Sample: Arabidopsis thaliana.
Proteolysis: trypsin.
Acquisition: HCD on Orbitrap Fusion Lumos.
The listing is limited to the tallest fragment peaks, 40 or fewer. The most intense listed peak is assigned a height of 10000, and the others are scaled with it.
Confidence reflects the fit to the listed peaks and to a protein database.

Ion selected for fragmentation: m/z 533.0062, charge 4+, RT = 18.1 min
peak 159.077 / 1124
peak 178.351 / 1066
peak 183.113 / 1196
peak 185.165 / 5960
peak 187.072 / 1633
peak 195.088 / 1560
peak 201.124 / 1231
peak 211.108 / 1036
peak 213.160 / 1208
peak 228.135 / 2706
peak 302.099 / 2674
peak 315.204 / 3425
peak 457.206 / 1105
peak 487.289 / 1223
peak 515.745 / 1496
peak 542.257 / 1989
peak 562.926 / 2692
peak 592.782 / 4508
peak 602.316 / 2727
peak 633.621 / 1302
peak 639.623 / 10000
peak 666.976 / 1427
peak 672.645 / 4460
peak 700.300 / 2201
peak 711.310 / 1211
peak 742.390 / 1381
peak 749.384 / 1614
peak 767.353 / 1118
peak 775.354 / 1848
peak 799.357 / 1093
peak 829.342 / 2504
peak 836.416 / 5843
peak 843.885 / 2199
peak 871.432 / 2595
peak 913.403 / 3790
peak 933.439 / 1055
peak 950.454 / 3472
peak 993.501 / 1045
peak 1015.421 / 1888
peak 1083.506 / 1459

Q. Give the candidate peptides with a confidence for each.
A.
* LVTEHKYDKWETC[+57.0215]YEK (99%)

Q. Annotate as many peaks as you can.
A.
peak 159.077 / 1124 [?]
peak 178.351 / 1066 [?]
peak 183.113 / 1196 [?]
peak 185.165 / 5960 [a2]
peak 187.072 / 1633 [?]
peak 195.088 / 1560 [?]
peak 201.124 / 1231 [?]
peak 211.108 / 1036 [y3-H2O^2]
peak 213.160 / 1208 [b2]
peak 228.135 / 2706 [?]
peak 302.099 / 2674 [?]
peak 315.204 / 3425 [?]
peak 457.206 / 1105 [?]
peak 487.289 / 1223 [?]
peak 515.745 / 1496 [?]
peak 542.257 / 1989 [?]
peak 562.926 / 2692 [y12^3]
peak 592.782 / 4508 [?]
peak 602.316 / 2727 [?]
peak 633.621 / 1302 [?]
peak 639.623 / 10000 [y14^3]
peak 666.976 / 1427 [?]
peak 672.645 / 4460 [y15^3]
peak 700.300 / 2201 [y5]
peak 711.310 / 1211 [y10^2]
peak 742.390 / 1381 [?]
peak 749.384 / 1614 [?]
peak 767.353 / 1118 [?]
peak 775.354 / 1848 [y11^2]
peak 799.357 / 1093 [?]
peak 829.342 / 2504 [y6]
peak 836.416 / 5843 [?]
peak 843.885 / 2199 [y12^2]
peak 871.432 / 2595 [?]
peak 913.403 / 3790 [?]
peak 933.439 / 1055 [?]
peak 950.454 / 3472 [?]
peak 993.501 / 1045 [?]
peak 1015.421 / 1888 [y7]
peak 1083.506 / 1459 [?]
Probable co-eluting peptide: INSFDTAPAK (2+, m/z 532.28): 228.135: b2, 315.204: y3, 487.289: y5, 602.316: y6, 749.384: y7, 836.416: y8, 950.454: y9